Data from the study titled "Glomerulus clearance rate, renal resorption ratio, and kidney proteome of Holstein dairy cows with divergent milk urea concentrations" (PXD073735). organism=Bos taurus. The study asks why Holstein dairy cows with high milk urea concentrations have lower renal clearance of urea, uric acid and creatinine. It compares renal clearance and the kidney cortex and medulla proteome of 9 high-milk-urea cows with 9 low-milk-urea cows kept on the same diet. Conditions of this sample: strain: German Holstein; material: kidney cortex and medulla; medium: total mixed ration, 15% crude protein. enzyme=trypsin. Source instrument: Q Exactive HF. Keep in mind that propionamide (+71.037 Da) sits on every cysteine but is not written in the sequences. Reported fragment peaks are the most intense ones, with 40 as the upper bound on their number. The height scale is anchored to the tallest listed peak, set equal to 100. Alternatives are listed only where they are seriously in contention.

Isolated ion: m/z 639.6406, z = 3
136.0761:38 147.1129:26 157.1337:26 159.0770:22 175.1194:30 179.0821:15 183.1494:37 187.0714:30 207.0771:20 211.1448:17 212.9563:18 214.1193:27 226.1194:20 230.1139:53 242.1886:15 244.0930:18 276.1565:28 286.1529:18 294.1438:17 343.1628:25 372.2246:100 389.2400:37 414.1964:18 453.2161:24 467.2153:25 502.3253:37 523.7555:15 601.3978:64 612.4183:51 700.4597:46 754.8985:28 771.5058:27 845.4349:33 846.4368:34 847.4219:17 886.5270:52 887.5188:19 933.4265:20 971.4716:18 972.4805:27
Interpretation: VNEASGDGDGEDAVVILEK (firm)
Chemical formula: C79H129N21O34; Theoretical neutral mass: 1915.9011 Da; Precursor error: -0.6 ppm; Cleavages seen: 11 of 18; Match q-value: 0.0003; Protein: m7GpppX diphosphatase (DCPS, Q8MJJ7); Measured neutral mass: 1915.900 Da
What each peak is:
y1+ +K	147.1129
y2+ +E	276.1565
y3+ +L	389.2400
y4+ +I	502.3253
y5+ +V	601.3978
y6+ +V	700.4597
y7+ +A	771.5058
y8+ +D	886.5270
b2+ +VN	214.1193
b3+ +E	343.1628
b4+ +A	414.1964